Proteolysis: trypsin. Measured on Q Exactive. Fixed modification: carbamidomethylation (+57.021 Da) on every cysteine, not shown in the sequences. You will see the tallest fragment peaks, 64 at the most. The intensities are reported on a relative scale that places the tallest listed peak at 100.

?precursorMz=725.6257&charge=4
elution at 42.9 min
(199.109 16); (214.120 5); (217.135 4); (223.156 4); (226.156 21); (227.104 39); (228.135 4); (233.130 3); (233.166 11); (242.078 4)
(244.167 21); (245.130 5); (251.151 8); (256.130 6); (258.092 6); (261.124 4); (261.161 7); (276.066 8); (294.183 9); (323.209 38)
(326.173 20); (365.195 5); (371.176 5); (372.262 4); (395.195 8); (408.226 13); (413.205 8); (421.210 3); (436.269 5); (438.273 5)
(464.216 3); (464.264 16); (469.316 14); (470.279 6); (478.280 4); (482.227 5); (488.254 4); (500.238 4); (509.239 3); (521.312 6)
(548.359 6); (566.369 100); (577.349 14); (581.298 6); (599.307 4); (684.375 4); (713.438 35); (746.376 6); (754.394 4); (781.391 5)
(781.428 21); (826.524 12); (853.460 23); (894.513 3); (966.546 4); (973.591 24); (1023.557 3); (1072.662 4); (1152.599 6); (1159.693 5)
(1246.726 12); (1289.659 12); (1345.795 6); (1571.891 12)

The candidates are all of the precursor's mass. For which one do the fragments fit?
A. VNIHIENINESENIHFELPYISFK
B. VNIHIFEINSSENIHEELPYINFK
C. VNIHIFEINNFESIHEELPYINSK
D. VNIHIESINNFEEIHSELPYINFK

B
Totals of matched b and y ions: 5 for A, 15 for B, 5 for C and 11 for D.

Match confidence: 0.90
Explained peaks: 214.120: b2; 261.161: y4++; 294.183: y2; 365.195: NIH internal; 408.226: y3; 436.269: a4; 464.264: b4; 478.280: NIHI internal; 488.254: PYIN internal; 509.239: IHEE internal; 521.312: y4; 577.349: b5; 684.375: y5; 781.428: y6; 853.460: b7; 894.513: y7; 966.546: b8; 1023.557: y8; 1152.599: y9; 1289.659: y10